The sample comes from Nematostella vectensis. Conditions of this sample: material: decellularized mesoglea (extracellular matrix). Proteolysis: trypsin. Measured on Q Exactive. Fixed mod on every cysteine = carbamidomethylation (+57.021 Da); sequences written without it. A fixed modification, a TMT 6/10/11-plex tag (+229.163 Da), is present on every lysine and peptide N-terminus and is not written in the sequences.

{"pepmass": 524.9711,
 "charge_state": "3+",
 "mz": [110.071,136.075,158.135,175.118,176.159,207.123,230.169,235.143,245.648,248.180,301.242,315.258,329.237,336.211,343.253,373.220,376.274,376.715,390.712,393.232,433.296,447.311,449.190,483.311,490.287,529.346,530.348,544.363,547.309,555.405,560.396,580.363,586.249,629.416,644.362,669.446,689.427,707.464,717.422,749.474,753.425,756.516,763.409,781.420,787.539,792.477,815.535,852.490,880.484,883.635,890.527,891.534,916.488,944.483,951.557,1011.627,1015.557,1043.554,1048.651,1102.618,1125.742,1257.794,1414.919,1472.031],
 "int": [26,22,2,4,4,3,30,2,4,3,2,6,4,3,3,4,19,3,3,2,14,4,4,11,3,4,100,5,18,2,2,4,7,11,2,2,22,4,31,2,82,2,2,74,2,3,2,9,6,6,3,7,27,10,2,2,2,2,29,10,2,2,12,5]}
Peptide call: IM[+15.9949]GPHYVPGK
P(correct): 0.99
Runners-up: none close
Modified residues: oxidation on M2 | Formula: C67[13C]8H119N15[15N]2O17S | Mass error: +1.0 ppm | Share of listed intensity explained: 72% | Bonds covered: 9 of 9 | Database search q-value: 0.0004 | Taxon: Nematostella vectensis
Ion assignments: imm H = 110.071, imm Y = 136.075, cleaved tag = 230.169, a1 = 315.258, b1 = 343.253, y1 = 376.274, y2 = 433.296, b3-64 = 483.311, b2 = 490.287, y3 = 530.348, b3 = 547.309, b4-64 = 580.363, y4 = 629.416, b4 = 644.362, b5-64 = 717.422, a5 = 753.425, b5-18 = 763.409, b5 = 781.420, y5 = 792.477, b6-64 = 880.484, a6 = 916.488, b6 = 944.483, a7 = 1015.557, b7 = 1043.554